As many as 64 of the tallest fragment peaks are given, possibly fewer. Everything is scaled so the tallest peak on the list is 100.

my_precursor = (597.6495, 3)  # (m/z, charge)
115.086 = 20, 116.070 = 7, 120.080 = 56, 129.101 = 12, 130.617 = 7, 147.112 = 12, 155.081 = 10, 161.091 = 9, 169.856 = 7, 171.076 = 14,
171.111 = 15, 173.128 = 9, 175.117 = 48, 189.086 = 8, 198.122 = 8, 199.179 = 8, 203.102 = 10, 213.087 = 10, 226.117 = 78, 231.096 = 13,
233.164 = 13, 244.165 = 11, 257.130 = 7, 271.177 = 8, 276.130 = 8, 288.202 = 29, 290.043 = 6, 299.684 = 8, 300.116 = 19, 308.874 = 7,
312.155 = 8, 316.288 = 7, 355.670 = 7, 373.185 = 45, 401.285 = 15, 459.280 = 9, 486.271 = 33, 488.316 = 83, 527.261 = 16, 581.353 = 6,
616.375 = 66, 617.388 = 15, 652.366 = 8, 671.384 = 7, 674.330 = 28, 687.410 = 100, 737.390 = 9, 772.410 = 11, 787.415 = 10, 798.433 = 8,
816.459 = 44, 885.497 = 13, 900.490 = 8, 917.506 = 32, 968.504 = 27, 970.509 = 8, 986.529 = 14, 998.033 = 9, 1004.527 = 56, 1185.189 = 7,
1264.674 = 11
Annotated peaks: 120.08 [imm. F], 161.09 [internal ST-28], 171.08 [internal ST-18], 171.11 [b2], 175.12 [y1], 189.09 [internal ST], 198.12 [internal PQ-28], 203.10 [internal TE-28], 213.09 [internal TE-18], 226.12 [internal PQ], 231.10 [internal TE], 271.18 [y2-17], 276.13 [internal QF], 288.20 [y2], 299.68 [y5-18^2+], 373.19 [internal PQF], 401.29 [y3], 486.27 [internal PQFL], 488.32 [y4], 527.26 [b5], 616.38 [y5], 674.33 [b6], 687.41 [y6], 787.42 [b7], 798.43 [y7-18], 816.46 [y7], 917.51 [y8], 986.53 [y9-18], 1004.53 [y9], 1264.67 [y11]
Peptide: LGMPQFLSTEAQSLLR
Assignment confidence: high
Modified residues: none
Calculated mass: 1789.9397 Da
Mass error: -7.2 ppm
Share of listed intensity explained: 74%
Cleavages seen: 12 of 15
From protein: Ribosomal protein S6 kinase alpha-1 (RPS6KA1, Q15418)
Stretches of unproven order: L1-G2, M3-Q5

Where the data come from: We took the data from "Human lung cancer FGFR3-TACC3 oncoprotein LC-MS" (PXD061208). The sample material stems from Homo sapiens. Proteolytic enzyme: trypsin. Precursors were fragmented using HCD; instrument: Orbitrap Exploris 480.